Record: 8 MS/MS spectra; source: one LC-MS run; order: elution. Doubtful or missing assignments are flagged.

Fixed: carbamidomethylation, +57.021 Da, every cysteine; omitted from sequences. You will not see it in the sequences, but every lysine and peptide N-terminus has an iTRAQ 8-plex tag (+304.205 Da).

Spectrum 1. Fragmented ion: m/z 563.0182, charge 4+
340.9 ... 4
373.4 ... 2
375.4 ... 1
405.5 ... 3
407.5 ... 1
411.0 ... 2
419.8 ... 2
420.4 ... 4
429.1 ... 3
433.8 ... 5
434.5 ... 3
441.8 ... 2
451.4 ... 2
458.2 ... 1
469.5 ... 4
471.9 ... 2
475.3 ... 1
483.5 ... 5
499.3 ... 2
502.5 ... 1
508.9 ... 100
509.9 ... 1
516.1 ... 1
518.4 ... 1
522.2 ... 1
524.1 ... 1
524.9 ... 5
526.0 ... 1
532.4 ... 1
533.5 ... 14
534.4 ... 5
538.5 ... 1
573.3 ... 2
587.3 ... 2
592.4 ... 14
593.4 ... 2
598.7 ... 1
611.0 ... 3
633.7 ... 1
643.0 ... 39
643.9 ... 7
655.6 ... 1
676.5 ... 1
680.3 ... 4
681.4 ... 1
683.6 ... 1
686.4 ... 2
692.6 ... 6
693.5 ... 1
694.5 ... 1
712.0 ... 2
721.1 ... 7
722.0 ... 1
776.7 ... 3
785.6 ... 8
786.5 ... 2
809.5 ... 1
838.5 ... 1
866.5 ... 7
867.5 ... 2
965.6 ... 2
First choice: DIM[+15.9949]EGVTADDHM[+31.9898]MK
Est. probability: 45%
Competing matches: DIM[+15.9949]EGVTADDHMM[+31.9898]K (45%)
Assigned peaks, assuming the first: {"y(3)^2": 373.4, "b(1)": 420.4, "y(1)": 451.4, "b(7)-H2O^2": 524.9, "b(2)": 533.5, "b(2) 13C": 534.4, "y(7)^2": 592.4, "y(8)^2": 643.0, "b(3)": 680.3, "b(3) 13C": 681.4, "y(9)^2": 692.6, "y(10)^2": 721.1, "y(11)^2": 785.6, "b(5)": 866.5, "b(5) 13C": 867.5}

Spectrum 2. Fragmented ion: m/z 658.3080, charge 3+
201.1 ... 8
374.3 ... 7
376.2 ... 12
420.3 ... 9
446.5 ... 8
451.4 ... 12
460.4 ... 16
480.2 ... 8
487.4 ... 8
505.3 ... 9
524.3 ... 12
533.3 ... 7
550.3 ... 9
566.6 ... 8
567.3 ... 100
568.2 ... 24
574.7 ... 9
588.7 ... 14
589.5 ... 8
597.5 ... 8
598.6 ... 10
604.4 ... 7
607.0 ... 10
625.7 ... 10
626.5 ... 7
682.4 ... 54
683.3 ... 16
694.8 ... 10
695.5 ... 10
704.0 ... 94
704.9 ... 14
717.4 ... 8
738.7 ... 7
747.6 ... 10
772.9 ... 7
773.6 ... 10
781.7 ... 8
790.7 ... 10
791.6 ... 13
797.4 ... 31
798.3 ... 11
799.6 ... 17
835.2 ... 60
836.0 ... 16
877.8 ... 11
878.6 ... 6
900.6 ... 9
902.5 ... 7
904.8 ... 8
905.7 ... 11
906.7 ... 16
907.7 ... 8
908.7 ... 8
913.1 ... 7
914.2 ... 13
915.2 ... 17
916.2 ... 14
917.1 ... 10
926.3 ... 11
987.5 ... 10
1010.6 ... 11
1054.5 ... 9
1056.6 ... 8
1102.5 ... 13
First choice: SLREEQEDDSSW[+31.9898]R
Est. probability: 85%
Competing matches: -
Mods: dioxidation on W12; Backbone bonds with an ion: 8 of 12; Protein: GRB10 interacting GYF protein 1 (Gigyf1, A0ABK0LD97); Position in protein: 246-258
Assigned peaks: {"y(2)-NH3": 376.2, "b(5)^2": 460.4, "y(3)": 480.2, "b(2)-H2O": 487.4, "b(2)": 505.3, "b(6)^2": 524.3, "y(4)-NH3": 550.3, "y(4)": 567.3, "y(4) 13C": 568.2, "b(7)^2": 588.7, "y(5)": 682.4, "y(5) 13C": 683.3, "b(9)^2": 704.0, "b(10)^2": 747.6, "b(4) or b(11)^2": 790.7, "y(12)^2": 791.6, "y(6)": 797.4, "y(6) 13C": 798.3, "b(5)-NH3": 902.5, "y(7)": 926.3, "y(8)": 1054.5}

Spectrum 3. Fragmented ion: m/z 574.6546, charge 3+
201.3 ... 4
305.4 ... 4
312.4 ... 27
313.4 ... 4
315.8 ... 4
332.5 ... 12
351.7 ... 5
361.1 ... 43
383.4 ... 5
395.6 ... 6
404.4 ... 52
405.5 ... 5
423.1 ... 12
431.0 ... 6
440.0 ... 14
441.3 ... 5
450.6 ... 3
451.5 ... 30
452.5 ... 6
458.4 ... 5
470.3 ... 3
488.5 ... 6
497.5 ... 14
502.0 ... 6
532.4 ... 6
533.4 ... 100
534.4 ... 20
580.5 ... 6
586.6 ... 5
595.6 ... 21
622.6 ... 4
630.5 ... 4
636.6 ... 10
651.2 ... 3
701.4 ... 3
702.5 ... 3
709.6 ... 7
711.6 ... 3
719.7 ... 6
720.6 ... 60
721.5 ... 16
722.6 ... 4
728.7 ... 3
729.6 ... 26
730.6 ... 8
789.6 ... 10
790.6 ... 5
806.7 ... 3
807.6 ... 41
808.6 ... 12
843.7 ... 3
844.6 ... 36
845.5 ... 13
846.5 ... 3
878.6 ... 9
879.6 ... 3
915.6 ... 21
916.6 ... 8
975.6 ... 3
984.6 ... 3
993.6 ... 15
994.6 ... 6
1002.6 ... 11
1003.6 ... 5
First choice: VEPVDASGT[-18.0106]EK
Est. probability: 85%
Competing matches: -
Mods: dehydration on T9; Backbone bonds with an ion: 9 of 10; Protein: 4-trimethylaminobutyraldehyde dehydrogenase (Aldh9a1, Q9JLJ3); Position in protein: 20-30
Assigned peaks: {"y(3)^2": 332.5, "y(4)^2": 361.1, "b(1) or y(5)^2": 404.4, "b(5)^2": 423.1, "y(6)^2": 440.0, "y(1)": 451.5, "y(1) 13C": 452.5, "b(6)^2": 458.4, "y(7)^2": 497.5, "b(7)^2": 502.0, "b(2)": 533.4, "b(2) 13C": 534.4, "y(2)": 580.5, "y(9)^2": 595.6, "b(3)": 630.5, "b(10)^2": 636.6, "y(4)-H2O": 702.5, "b(4)-H2O": 711.6, "y(4)": 720.6, "y(4) 13C": 721.5, "b(4)": 729.6, "b(4) 13C": 730.6, "y(5)": 807.6, "y(5) 13C": 808.6, "b(5)": 844.6, "b(5) 13C": 845.5, "y(6)": 878.6, "y(6) 13C": 879.6, "b(6)": 915.6, "b(6) 13C": 916.6, "y(7)-H2O": 975.6, "b(7)-H2O": 984.6, "y(7)": 993.6, "y(7) 13C": 994.6, "b(7)": 1002.6, "b(7) 13C": 1003.6}

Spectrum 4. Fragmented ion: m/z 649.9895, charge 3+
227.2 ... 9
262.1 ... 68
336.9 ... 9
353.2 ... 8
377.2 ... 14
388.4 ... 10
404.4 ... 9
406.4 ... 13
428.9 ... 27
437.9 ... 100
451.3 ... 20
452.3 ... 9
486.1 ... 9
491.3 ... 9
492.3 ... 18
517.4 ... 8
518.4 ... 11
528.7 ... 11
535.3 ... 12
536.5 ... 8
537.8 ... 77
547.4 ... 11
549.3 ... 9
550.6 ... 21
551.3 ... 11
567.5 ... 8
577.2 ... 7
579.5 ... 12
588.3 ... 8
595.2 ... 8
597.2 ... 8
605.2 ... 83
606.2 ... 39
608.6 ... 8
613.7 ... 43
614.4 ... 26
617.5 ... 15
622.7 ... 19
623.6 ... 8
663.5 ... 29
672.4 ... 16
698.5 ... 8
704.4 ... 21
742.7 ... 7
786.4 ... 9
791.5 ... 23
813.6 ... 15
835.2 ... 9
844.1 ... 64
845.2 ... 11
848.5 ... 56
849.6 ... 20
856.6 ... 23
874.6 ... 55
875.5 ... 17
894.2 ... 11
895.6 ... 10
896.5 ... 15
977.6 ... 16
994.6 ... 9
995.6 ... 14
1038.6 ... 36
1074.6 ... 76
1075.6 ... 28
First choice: TLH[+15.9949]SDPEGSVIDDSR
Est. probability: 60%
Competing matches: -
Assigned peaks: {"y(2)": 262.1, "b(3)^2": 336.9, "y(3)": 377.2, "b(1)": 406.4, "b(5)^2": 437.9, "a(2)": 491.3, "y(4)": 492.3, "y(10)^2": 537.8, "b(7)^2": 551.3, "b(8)^2": 579.5, "y(5)-NH3": 588.3, "y(11)^2": 595.2, "y(5)": 605.2, "y(5) 13C": 606.2, "b(10)-H2O^2": 663.5, "b(3) or b(10)^2": 672.4, "y(6)": 704.4, "b(12)^2": 786.4, "y(7)": 791.5, "b(13)^2": 844.1, "y(8)": 848.5, "y(8) 13C": 849.6, "b(5)-H2O": 856.6, "b(5)": 874.6, "b(5) 13C": 875.5, "y(9)": 977.6, "y(10)": 1074.6, "y(10) 13C": 1075.6}

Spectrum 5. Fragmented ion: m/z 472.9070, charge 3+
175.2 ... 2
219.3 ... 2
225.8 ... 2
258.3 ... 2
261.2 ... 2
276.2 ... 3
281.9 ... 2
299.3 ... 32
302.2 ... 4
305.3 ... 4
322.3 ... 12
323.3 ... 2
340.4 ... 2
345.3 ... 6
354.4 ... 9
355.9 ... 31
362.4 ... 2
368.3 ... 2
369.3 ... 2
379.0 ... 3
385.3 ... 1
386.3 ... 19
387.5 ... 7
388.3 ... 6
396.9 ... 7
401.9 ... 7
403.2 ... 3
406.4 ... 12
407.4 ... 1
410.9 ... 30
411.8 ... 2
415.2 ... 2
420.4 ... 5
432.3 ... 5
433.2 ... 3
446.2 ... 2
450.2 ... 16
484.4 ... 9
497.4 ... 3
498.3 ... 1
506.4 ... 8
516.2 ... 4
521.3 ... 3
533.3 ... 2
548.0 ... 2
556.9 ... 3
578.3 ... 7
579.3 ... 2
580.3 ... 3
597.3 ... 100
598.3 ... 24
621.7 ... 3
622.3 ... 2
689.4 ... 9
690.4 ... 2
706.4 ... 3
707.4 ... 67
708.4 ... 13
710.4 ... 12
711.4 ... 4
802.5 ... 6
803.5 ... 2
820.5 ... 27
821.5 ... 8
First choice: TN[+0.9840]GEIFQM[+15.9949]R
Est. probability: 98%
Competing matches: -
Mods: deamidation on N2 and oxidation on M8; Backbone bonds with an ion: 7 of 8
Assigned peaks: {"y(4)^2": 299.3, "y(2)": 322.3, "b(4)^2": 354.4, "y(5)^2": 355.9, "b(1)": 406.4, "b(1) 13C": 407.4, "b(5)^2": 410.9, "y(6)^2": 420.4, "y(3)-H2O": 432.3, "y(3)": 450.2, "b(6)^2": 484.4, "y(8)^2": 506.4, "b(2)": 521.3, "b(3)": 578.3, "b(3) 13C": 579.3, "y(4)-NH3": 580.3, "y(4)": 597.3, "y(4) 13C": 598.3, "b(4)-H2O": 689.4, "b(4)": 707.4, "b(4) 13C": 708.4, "y(5)": 710.4, "y(5) 13C": 711.4, "b(5)-H2O": 802.5, "b(5)": 820.5}

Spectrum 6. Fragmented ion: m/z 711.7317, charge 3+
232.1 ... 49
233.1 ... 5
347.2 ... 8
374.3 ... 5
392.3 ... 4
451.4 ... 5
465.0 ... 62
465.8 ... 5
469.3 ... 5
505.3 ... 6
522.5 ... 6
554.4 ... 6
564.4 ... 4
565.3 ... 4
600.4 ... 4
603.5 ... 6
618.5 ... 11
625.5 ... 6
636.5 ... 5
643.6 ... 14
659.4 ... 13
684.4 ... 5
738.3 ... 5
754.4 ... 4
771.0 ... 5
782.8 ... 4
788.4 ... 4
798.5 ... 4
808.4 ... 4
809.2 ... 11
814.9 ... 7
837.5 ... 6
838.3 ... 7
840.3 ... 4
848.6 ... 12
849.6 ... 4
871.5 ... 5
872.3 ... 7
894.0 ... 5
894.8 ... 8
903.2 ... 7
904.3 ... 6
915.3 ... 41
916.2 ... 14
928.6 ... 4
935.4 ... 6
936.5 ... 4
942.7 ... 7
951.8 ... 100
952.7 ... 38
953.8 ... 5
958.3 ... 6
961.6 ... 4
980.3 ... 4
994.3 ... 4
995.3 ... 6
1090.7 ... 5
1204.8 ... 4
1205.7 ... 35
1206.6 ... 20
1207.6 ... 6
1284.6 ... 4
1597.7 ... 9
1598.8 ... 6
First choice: SLLTEIEDLRAQIN[+0.9840]GR
Est. probability: 99%
Competing matches: -
Mods: deamidation on N14; Backbone bonds with an ion: 12 of 15
Assigned peaks: {"y(2)": 232.1, "y(3)": 347.2, "b(1)": 392.3, "y(8)^2": 465.0, "b(2)": 505.3, "y(9)^2": 522.5, "b(3)-H2O": 600.4, "b(8)^2": 603.5, "b(3)": 618.5, "y(11)^2": 643.6, "y(6)": 659.4, "y(7)-NH3": 798.5, "y(14)^2": 814.9, "b(12)^2": 837.5, "b(5)": 848.6, "b(5) 13C": 849.6, "y(15)^2": 871.5, "b(13)^2": 894.0, "y(8)": 928.6, "b(14)^2": 951.8, "b(6)": 961.6, "b(15)^2": 980.3, "b(7)": 1090.7, "b(8)": 1205.7, "b(8) 13C": 1206.6}

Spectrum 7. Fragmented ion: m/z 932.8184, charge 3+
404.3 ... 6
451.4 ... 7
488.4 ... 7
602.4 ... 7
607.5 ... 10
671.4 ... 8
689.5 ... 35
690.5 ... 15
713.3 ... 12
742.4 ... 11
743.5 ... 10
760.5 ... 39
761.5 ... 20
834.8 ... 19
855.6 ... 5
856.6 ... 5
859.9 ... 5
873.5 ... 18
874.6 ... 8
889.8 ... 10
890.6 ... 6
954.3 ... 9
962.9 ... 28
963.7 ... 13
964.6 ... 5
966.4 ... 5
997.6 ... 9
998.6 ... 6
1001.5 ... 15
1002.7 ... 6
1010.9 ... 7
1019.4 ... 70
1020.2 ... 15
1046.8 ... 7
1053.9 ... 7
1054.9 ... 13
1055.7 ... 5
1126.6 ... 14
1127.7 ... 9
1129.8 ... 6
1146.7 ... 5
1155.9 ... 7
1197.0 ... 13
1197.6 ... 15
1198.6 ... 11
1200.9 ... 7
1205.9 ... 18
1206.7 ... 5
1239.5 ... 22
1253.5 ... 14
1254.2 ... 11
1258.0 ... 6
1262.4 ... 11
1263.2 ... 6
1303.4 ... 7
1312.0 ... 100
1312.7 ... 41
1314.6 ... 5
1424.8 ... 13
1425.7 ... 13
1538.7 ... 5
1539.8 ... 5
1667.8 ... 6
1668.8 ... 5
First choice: VFDW[+31.9898]IEANLNEQQIASNTLVR
Est. probability: 85%
Competing matches: -
Mods: dioxidation on W4; Backbone bonds with an ion: 16 of 20
Assigned peaks: {"b(1)": 404.3, "y(4)": 488.4, "y(5)": 602.4, "y(6)-H2O": 671.4, "y(6)": 689.5, "y(6) 13C": 690.5, "y(7)-H2O": 742.4, "y(7)": 760.5, "y(7) 13C": 761.5, "b(11)^2": 834.8, "y(8)-H2O": 855.6, "y(8)": 873.5, "y(8) 13C": 874.6, "b(13)^2": 962.9, "b(5)": 997.6, "b(5) 13C": 998.6, "y(9)": 1001.5, "y(9) 13C": 1002.7, "b(14)^2": 1019.4, "b(15)^2": 1054.9, "b(6)": 1126.6, "b(6) 13C": 1127.7, "y(10)": 1129.8, "b(7)": 1197.6, "b(7) 13C": 1198.6, "b(18)^2": 1205.9, "b(19)-H2O^2": 1253.5, "b(19)^2": 1262.4, "b(20)^2": 1312.0, "b(9)": 1424.8, "b(9) 13C": 1425.7, "b(10)": 1538.7, "b(10) 13C": 1539.8, "b(11)": 1667.8, "b(11) 13C": 1668.8}

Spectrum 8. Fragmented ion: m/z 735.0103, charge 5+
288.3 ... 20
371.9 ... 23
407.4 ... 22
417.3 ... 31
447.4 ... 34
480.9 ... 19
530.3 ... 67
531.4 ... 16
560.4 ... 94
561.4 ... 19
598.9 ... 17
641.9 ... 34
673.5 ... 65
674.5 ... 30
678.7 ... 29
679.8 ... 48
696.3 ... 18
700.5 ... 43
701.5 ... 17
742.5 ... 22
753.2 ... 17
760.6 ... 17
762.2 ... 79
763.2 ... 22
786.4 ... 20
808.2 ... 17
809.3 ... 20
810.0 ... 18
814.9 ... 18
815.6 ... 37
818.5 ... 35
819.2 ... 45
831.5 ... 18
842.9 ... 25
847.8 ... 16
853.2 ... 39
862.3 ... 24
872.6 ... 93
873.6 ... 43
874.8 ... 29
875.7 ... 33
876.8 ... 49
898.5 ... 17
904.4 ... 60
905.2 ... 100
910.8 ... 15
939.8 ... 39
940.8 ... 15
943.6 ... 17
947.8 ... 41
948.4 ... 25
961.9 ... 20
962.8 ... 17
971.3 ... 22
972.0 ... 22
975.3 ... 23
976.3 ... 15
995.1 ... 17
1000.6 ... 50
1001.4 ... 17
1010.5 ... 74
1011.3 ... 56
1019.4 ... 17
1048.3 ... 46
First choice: no peptide assigned

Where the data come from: Sample species: Rattus rattus. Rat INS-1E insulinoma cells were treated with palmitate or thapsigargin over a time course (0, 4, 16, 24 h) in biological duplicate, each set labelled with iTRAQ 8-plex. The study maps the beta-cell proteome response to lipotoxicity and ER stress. Recorded for this sample: material: INS-1E insulinoma cells; strain: INS-1E. The peptides come from proteins digested with trypsin. Acquired on LTQ Orbitrap Velos with CID. Fragment m/z values are accurate only to about 0.5.